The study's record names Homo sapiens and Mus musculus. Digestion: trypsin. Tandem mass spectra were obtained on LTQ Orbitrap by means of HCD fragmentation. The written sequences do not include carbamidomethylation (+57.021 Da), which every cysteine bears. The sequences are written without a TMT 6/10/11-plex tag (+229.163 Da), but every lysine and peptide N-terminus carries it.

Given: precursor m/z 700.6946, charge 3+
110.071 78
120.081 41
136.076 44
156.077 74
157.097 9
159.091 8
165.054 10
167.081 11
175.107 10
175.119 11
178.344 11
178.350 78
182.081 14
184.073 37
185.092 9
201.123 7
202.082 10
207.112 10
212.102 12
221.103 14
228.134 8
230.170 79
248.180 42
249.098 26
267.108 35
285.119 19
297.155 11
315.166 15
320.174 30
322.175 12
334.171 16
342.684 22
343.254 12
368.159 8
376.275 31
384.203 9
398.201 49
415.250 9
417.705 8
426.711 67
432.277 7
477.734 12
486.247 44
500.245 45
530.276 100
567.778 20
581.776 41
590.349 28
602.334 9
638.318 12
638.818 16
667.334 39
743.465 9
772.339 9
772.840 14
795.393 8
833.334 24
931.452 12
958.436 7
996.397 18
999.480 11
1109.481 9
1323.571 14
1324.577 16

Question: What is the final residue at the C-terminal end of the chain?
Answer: H (histidine).

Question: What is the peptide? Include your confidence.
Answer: ANDHQGFYLLNSIIEH, probability 99%

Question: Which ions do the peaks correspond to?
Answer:
y1	156.077
y2	285.119
y3	398.201
b2	415.250
b3	530.276
b4	667.334
b4²⁺	334.171
b5	795.393
b6²⁺	426.711
b7	999.480
b7²⁺	500.245
b8²⁺	581.776
b9²⁺	638.318
y2-H2O	267.108
b6-H2O²⁺	417.705
internal NS-H2O	184.073
internal SI	201.123
internal NS	202.082
internal LN	228.134
internal LNS-H2O	297.155
internal LNS	315.166
internal GFY	368.159
imm. H	110.071
imm. F	120.081
imm. Y	136.076
whole tag	230.170
b9²⁺ iso1	638.818

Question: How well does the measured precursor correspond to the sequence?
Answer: The expected m/z is 700.6952, making the error -0.9 ppm.